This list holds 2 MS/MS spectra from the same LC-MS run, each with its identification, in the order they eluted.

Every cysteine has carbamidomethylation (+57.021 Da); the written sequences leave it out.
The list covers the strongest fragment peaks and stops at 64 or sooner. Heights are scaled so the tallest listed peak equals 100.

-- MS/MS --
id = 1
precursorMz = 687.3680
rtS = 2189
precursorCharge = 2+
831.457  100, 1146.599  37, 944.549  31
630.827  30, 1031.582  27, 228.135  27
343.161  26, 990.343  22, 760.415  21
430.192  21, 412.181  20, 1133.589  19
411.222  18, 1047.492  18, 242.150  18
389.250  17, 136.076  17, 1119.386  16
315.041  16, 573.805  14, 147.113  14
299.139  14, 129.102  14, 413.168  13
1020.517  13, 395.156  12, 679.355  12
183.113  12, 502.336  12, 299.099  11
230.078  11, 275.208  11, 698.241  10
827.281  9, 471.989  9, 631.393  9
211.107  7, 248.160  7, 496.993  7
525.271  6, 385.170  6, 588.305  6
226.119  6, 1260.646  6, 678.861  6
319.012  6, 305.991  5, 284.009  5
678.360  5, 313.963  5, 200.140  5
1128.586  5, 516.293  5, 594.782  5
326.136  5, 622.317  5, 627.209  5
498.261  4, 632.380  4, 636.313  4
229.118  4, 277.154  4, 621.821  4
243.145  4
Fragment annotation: 129.10 is y1-18 | 147.11 is y1 | 200.14 is a2 | 211.11 is b2-17 | 228.14 is b2 | 230.08 is internal ND | 243.15 is internal NK | 275.21 is y2 | 326.14 is b3-17 | 343.16 is b3 | 389.25 is y3 | 412.18 is b4-18 | 413.17 is b4-17 | 430.19 is b4 | 502.34 is y4 | 516.29 is y9^2 | 525.27 is b5-18 | 573.81 is y10^2 | 621.82 is y11-18^2 | 622.32 is y11-17^2 | 630.83 is y11^2 | 678.36 is p-18^2 | 678.86 is p-17^2 | 760.42 is y6 | 831.46 is y7 | 944.55 is y8 | 1031.58 is y9 | 1128.59 is y10-18 | 1146.60 is y10 | 1260.65 is y11
Candidate: LNDSIAEELNKK
Reliability: confident, 99%
Molecular formula: C58H100N16O22
Protein's organism: Homo sapiens

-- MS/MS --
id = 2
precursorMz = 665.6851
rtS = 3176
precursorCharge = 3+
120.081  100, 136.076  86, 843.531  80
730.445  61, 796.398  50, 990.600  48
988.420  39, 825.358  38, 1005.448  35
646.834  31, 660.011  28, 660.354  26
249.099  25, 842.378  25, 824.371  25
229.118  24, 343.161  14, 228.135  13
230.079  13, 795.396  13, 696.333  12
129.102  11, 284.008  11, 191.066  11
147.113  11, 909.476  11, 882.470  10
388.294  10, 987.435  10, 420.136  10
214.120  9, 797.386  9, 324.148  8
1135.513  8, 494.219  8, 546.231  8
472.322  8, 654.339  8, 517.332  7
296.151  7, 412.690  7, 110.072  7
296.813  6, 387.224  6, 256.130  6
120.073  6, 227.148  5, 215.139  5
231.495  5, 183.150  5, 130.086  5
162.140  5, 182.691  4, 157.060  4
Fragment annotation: 110.07 is Imm-H | 120.08 is Imm-F | 129.10 is y1-18 | 130.09 is y1-17 | 136.08 is Imm-Y | 147.11 is y1 | 214.12 is internal NV | 228.14 is internal IN | 229.12 is internal ID | 249.10 is b2-17 | 343.16 is internal NVE | 388.29 is y3 | 412.69 is b7-18^2 | 494.22 is b8-18^2 | 517.33 is y4 | 660.01 is p-17^3 | 730.45 is y6 | 824.37 is b7-18 | 825.36 is b7-17 | 842.38 is b7 | 843.53 is y7 | 987.44 is b8-18 | 988.42 is b8-17 | 990.60 is y8 | 1005.45 is b8
Candidate: QHIDSFNYFINVEIKK
Reliability: probable, 90%
Molecular formula: C93H139N23O26
Protein's organism: Homo sapiens

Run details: This sample is of Homo sapiens origin. The proteins underwent trypsin digestion. The data were collected using HCD fragmentation.